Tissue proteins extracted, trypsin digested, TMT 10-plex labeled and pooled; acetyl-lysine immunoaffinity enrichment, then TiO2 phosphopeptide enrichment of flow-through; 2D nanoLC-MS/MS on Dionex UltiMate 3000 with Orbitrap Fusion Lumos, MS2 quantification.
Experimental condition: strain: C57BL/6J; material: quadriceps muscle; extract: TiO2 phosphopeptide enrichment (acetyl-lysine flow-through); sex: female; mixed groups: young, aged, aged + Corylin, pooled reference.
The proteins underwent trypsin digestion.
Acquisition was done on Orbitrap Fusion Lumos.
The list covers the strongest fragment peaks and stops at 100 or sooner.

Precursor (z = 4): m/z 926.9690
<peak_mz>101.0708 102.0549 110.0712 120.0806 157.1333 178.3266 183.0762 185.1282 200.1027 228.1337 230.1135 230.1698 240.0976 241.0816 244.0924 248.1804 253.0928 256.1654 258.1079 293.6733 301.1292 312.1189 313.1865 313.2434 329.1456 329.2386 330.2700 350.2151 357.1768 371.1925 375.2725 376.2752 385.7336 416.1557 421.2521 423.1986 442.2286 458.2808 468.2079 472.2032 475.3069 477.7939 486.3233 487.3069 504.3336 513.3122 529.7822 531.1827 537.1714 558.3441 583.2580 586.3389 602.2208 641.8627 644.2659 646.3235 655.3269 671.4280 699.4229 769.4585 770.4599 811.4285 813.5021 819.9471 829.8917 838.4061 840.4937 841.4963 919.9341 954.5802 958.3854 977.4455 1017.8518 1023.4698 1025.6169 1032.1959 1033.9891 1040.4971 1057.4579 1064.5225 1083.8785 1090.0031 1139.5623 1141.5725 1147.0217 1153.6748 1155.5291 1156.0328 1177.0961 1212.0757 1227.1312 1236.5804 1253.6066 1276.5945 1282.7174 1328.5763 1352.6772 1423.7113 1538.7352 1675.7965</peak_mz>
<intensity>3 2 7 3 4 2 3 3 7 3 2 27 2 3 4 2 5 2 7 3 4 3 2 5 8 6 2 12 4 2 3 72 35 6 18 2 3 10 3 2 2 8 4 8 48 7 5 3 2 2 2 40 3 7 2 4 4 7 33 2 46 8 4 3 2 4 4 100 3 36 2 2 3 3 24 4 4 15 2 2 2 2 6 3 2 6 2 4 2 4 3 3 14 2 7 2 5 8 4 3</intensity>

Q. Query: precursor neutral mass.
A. 3703.847 Da, which is the difference m/z − 1.00728 multiplied by 4.

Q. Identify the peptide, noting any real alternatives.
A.
- [TMT6plex]-VEQIAAIAQELNELDYHDAVNVNDRC[Trioxidation]QK[TMT6plex] (probable)

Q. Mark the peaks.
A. imm Q 101.0708, imm E 102.0549, imm H 110.0712, IA-CO internal 157.1333, IA internal 185.1282, AQ internal 200.1027, LN internal 228.1337, EQ-CO internal 230.1135, tag ion 230.1698, EQ-H2O internal 240.0976, NE internal 244.0924, HD internal 253.0928, IAA internal 256.1654, EQ internal 258.1079, YH internal 301.1292, QIA internal 313.1865, AQE internal 329.1456, b1 329.2386, ELN internal 357.1768, EQI internal 371.1925, y1 376.2752, DYH internal 416.1557, HDAV internal 423.1986, EQIA internal 442.2286, b2 458.2808, NELD internal 472.2032, y2-H2O 486.3233, y2-NH3 487.3069, y2 504.3336, DYHD internal 531.1827, NDRC[Trioxidation] internal 537.1714, a3 558.3441, b3 586.3389, y3 655.3269, a4 671.4280, b4 699.4229, b5 770.4599, y4 811.4285, a6 813.5021, y12-NH3(2+) 829.8917, y12(2+) 838.4061, b6 841.4963, y13(2+) 919.9341, b7 954.5802, y14(2+) 977.4455, y6-NH3 1023.4698, b8 1025.6169, y15(2+) 1033.9891, y6 1040.4971, y16-NH3(2+) 1090.0031, y7 1139.5623, b18(2+) 1141.5725, y17-NH3(2+) 1147.0217, b9 1153.6748, y17(2+) 1155.5291, y17(2+) M+1 1156.0328, b19(2+) 1177.0961, y18(2+) 1212.0757, y8-NH3 1236.5804, y8 1253.6066, y19(2+) 1276.5945, b10 1282.7174, y9 1352.6772, y10 1423.7113, y11 1538.7352, y12 1675.7965

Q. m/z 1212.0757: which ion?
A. m/z 1212.0757 represents y18(2+), namely the last 18 residues (LNELDYHDAVNVNDRCQK), charge 2+.

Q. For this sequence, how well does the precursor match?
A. We calculate m/z 926.9702, so the error is -1.3 ppm.

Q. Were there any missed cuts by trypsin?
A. 1 found, after R25.